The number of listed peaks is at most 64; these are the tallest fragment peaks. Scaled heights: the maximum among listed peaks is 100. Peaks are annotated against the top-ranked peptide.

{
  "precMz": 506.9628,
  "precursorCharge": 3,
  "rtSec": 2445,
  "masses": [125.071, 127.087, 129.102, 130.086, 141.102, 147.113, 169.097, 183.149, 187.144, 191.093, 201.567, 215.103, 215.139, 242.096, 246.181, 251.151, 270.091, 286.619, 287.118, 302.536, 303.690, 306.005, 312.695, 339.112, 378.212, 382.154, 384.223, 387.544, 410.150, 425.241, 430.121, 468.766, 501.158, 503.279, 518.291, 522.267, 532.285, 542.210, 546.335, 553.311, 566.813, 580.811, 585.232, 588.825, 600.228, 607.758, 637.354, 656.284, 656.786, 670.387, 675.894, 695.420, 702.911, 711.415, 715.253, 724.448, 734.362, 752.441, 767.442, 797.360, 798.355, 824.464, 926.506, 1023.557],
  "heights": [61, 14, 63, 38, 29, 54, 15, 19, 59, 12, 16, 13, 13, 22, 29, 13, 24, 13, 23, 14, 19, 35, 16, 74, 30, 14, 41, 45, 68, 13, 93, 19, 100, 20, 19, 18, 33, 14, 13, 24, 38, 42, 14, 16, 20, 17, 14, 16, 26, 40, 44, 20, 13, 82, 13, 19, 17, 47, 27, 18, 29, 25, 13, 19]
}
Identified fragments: y1 +K 147.113 | y2 +V 246.181 | y6 670.387 | y7 +P 767.442 | y7++ 384.223 | y8 +G 824.464 | y13++ 675.894 | y14++ +A 711.415 | b2 +PA 169.097 | b6++ 312.695 | b7 +A 695.420 | b8 +G 752.441 | b10++ +PS 468.766 | b11 +S 1023.557 | b12++ +H 580.811 | b13++ +L 637.354 | y1-H2O 129.102 | y1-NH3 130.086 | b6-H2O++ 303.690 | b11-H2O++ 503.279 | a2 141.102 | a8 724.448 | int(PSSHL) 522.267
Best candidate: PAVRVTAGPSSHLVK [0.99]
Modified residues: none | Error: -0.8 ppm | Intensity explained: 39% | Source protein: Transcription initiation factor TFIID subunit 9 (LOC113503672, A0A7E5WMD9) | Residues the ladder does not order: V3-T6

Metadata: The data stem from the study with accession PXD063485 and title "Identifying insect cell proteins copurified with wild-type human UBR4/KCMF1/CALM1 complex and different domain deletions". The sample was taken from Trichoplusia ni. Recorded for this sample: strain: High Five cells; material: purified recombinant human UBR4/KCMF1/CALM1 complex with copurified insect proteins; extract: HisTrap affinity and size-exclusion purification. The digest was prepared with trypsin. The fragmentation method was HCD, and the measurements were made on Orbitrap Exploris 480.